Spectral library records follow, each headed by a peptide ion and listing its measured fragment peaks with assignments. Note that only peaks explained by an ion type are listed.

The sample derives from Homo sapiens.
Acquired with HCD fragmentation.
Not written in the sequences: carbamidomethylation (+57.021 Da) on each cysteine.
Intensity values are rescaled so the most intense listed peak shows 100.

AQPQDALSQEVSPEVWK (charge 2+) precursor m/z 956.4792
    (129.10,4) "y1-H2O+"
    (147.11,6) "y1+"
    (159.09,5) "immonium W"
    (183.08,16) "b2-NH3+"
    (200.10,19) "b2+"
    (226.12,26) "internal QP"
    (326.17,4) "internal PEV"
    (333.19,26) "y2+"
    (341.15,35) "internal PQD"
    (412.18,24) "internal PQDA"
    (432.26,13) "y3+"
    (525.27,16) "internal PQDAL"
    (611.28,4) "b6+"
    (658.36,37) "y5+"
    (724.36,5) "b7+"
    (745.39,42) "y6+"
    (844.46,7) "y7+"
    (856.93,100) "y15++"
    (973.51,16) "y8+"
    (1083.55,5) "y9-H2O+"
    (1101.56,17) "y9+"
    (1188.60,46) "y10+"
    (1301.67,15) "y11+"
    (1372.72,5) "y12+"
    (1487.74,24) "y13+"
    (1712.86,14) "y15+"
Match confidence: 99%

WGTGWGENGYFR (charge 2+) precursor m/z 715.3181
    (120.08,10) "immonium F"
    (136.08,5) "immonium Y"
    (158.09,4) "y1-NH3+"
    (159.08,5) "internal GT"
    (159.09,100) "immonium W"
    (175.12,18) "y1+"
    (216.11,4) "a2+"
    (244.11,24) "b2+"
    (301.13,3) "internal GWG"
    (305.16,4) "y2-NH3+"
    (322.19,9) "y2+"
    (327.14,3) "b3-H2O+"
    (345.16,9) "b3+"
    (374.18,4) "a4+"
    (384.17,6) "b4-H2O+"
    (402.18,6) "b4+"
    (485.25,3) "y3+"
    (506.22,3) "y8-NH3++"
    (542.27,13) "y4+"
    (584.76,3) "y10-H2O++"
    (639.29,3) "y5-NH3+"
    (656.31,24) "y5+"
    (785.36,12) "y6+"
    (824.37,4) "y7-H2O+"
    (825.35,6) "y7-NH3+"
    (842.38,90) "y7+"
    (1028.46,22) "y8+"
    (1085.48,29) "y9+"
    (1186.53,14) "y10+"
    (1226.53,4) "y11-NH3+"
    (1243.55,26) "y11+"
Match confidence: 99%

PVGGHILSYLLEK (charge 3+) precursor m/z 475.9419
    (102.06,15) "immonium E"
    (110.07,47) "immonium H"
    (129.10,50) "y1-H2O+"
    (130.09,42) "y1-NH3+"
    (136.08,43) "immonium Y"
    (147.11,54) "y1+"
    (169.13,55) "a2+"
    (173.13,7) "internal LS-CO"
    (199.18,11) "internal IL-CO"
    (201.12,10) "internal LS"
    (223.11,10) "internal SY-CO"
    (224.62,23) "b5++"
    (227.18,9) "internal IL"
    (251.10,17) "internal SY"
    (251.15,6) "internal HI"
    (252.11,39) "internal GGH"
    (258.15,34) "y2-H2O+"
    (276.16,28) "y2+"
    (281.16,9) "b6++"
    (311.17,7) "b4+"
    (346.18,14) "internal LSY-H2O"
    (351.18,14) "internal VGGH"
    (364.19,35) "internal LSY"
    (372.21,15) "y3-NH3+"
    (381.22,6) "b8++"
    (389.24,28) "y3+"
    (420.24,32) "a5+"
    (448.23,100) "b5+"
    (502.32,14) "y4+"
    (561.31,16) "b6+"
    (615.35,9) "y11++"
    (665.39,12) "y5+"
    (743.42,7) "b8-H2O+"
    (752.42,26) "y6+"
    (865.50,32) "y7+"
    (906.48,7) "b9-H2O+"
    (924.49,10) "b9+"
    (978.58,9) "y8+"
Match confidence: 98%

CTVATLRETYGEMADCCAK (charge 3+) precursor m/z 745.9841
    (129.10,42) "y1-H2O+"
    (130.09,21) "y1-NH3+"
    (133.04,71) "a1+"
    (136.08,45) "immonium Y"
    (143.12,77) "internal VA-CO"
    (147.11,38) "y1+"
    (171.11,65) "internal VA"
    (187.07,19) "internal GE"
    (218.15,23) "y2+"
    (234.09,100) "a2+"
    (244.07,92) "b2-H2O+"
    (262.09,91) "b2+"
    (343.14,69) "b3-H2O+"
    (361.15,31) "b3+"
    (378.18,31) "y3+"
    (466.23,19) "b8++"
    (538.21,65) "y4+"
    (653.24,39) "y5+"
    (724.27,48) "y6+"
    (795.82,12) "y13++"
    (852.36,19) "y14++"
    (855.31,39) "y7+"
    (902.89,44) "y15++"
    (929.40,12) "y16-H2O++"
    (938.40,95) "y16++"
    (979.43,11) "y17-NH3++"
    (987.94,93) "y17++"
    (1032.51,11) "b9+"
    (1038.46,22) "y18++"
    (1041.38,34) "y9+"
    (1204.44,11) "y10+"
Match confidence: 90%

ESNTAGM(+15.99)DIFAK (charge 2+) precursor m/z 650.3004
    (102.06,22) "a1+"
    (120.08,19) "immonium F"
    (129.10,35) "y1-H2O+"
    (130.09,25) "y1-NH3+"
    (145.10,9) "internal TA-CO"
    (147.11,55) "y1+"
    (155.08,8) "internal TA-H2O"
    (173.09,7) "internal TA"
    (188.10,18) "internal NT-CO"
    (189.09,25) "a2+"
    (198.09,21) "internal NT-H2O"
    (199.07,45) "b2-H2O+"
    (200.14,9) "y2-H2O+"
    (202.08,13) "internal SN"
    (216.10,29) "internal NT"
    (217.08,18) "b2+"
    (218.15,61) "y2+"
    (303.13,7) "a3+"
    (313.11,40) "b3-H2O+"
    (320.09,26) "internal GM(+15.99)D"
    (331.12,9) "b3+"
    (365.22,100) "y3+"
    (391.13,17) "internal AGM(+15.99)D"
    (414.16,43) "b4-H2O+"
    (432.17,7) "b4+"
    (433.18,11) "internal GM(+15.99)DI"
    (478.30,35) "y4+"
    (485.20,9) "b5-H2O+"
    (533.26,7) "y10-H2O++"
    (593.33,27) "y5+"
    (676.37,10) "y6-CH4SO+"
    (733.39,94) "y7-CH4SO+"
    (740.37,13) "y6+"
    (797.39,99) "y7+"
    (804.43,58) "y8-CH4SO+"
    (868.43,56) "y8+"
    (905.47,22) "y9-CH4SO+"
    (969.47,18) "y9+"
    (1019.52,9) "y10-CH4SO+"
Match confidence: 99%